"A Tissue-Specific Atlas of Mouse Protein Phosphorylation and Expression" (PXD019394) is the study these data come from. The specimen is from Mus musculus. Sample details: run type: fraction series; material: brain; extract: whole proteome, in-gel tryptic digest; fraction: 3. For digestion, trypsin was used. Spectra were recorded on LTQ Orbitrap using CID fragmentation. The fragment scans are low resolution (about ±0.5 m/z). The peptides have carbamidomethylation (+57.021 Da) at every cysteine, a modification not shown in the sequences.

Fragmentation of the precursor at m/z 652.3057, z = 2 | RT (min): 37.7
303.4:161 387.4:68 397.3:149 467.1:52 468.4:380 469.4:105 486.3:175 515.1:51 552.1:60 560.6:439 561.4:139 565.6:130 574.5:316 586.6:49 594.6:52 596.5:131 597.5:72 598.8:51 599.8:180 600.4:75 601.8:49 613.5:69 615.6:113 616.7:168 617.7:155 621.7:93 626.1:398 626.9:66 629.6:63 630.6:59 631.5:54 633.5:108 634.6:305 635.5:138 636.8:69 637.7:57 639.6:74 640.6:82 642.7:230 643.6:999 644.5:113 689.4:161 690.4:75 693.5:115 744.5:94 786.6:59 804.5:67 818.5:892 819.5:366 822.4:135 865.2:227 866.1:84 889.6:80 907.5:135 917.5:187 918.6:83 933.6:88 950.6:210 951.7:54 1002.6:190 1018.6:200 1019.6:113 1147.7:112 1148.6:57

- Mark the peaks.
  397.3 → y3 +SYK
689.4 → y5 +EY
818.5 → y6 +E
917.5 → y7 +V
1018.6 → y8 +T
1147.7 → y9 +E
574.5 → y9²⁺
387.4 → b4
486.3 → b5 +V
744.5 → b7 +EE
907.5 → b8 +Y
468.4 → b5-H2O
889.6 → b8-H2O
643.6 → p-H2O²⁺
469.4 → b5-H2O 13C
690.4 → y5 13C
819.5 → y6 13C
918.6 → y7 13C
1019.6 → y8 13C
1148.6 → y9 13C

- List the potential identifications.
  GVETVEEYSYK [99%]

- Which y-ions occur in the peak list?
  y3, y5, y6, y7, y8 and y9.

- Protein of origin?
  Mitogen-activated protein kinase kinase kinase 4 (Map3k4, O08648), residues 124 to 134 (not unique: other genes encoding it, 1).

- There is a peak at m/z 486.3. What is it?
  Ion b5 is the peak at m/z 486.3: the first 5 residues (GVETV), charge 1+.